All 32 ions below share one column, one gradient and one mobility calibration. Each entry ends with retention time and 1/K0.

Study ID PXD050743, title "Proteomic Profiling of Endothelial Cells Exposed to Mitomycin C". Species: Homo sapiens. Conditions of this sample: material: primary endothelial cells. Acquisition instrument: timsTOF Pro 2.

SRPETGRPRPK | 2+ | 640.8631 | 2.6 min | 0.914
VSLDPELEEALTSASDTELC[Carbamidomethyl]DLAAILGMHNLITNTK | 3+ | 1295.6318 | 64.1 min | 1.429
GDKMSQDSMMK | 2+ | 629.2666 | 8.9 min | 0.950
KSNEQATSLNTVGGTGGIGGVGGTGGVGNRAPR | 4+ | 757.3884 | 22.0 min | 1.037
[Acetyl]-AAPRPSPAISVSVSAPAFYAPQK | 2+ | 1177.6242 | 47.3 min | 1.280
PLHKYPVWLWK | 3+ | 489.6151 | 35.2 min | 0.833
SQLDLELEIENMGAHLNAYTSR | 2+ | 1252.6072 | 57.5 min | 1.384
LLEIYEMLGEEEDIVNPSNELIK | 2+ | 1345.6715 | 61.7 min | 1.394
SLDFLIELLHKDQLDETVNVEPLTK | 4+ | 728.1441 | 60.9 min | 1.022
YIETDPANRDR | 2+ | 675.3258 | 8.8 min | 0.963
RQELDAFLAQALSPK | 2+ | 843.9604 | 50.6 min | 1.135
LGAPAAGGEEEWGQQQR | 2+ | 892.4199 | 19.8 min | 1.081
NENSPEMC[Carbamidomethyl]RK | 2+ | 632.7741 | 6.1 min | 0.926
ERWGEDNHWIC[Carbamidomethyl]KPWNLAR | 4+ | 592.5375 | 35.6 min | 0.896
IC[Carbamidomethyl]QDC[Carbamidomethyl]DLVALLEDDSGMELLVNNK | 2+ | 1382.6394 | 61.8 min | 1.389
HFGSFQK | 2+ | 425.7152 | 9.6 min | 0.793
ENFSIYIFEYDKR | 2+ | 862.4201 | 48.7 min | 1.154
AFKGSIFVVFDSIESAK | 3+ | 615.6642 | 57.5 min | 0.848
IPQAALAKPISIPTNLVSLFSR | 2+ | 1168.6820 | 61.0 min | 1.389
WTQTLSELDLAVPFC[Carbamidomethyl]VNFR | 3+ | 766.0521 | 61.6 min | 1.026
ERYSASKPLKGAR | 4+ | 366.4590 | 6.3 min | 0.719
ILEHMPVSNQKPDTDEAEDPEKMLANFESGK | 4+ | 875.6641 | 43.5 min | 1.039
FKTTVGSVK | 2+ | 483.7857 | 10.3 min | 0.851
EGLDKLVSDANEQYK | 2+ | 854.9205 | 26.0 min | 1.096
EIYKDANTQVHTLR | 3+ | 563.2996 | 13.4 min | 0.900
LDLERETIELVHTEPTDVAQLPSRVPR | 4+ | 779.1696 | 50.5 min | 1.027
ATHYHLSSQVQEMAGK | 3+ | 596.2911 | 15.1 min | 0.858
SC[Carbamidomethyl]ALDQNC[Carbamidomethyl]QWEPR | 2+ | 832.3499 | 21.2 min | 1.046
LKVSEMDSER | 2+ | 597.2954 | 11.2 min | 0.934
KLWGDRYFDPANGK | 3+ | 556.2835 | 25.5 min | 0.869
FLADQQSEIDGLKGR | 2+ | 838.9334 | 24.5 min | 1.096
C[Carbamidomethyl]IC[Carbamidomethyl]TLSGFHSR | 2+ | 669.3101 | 18.4 min | 0.995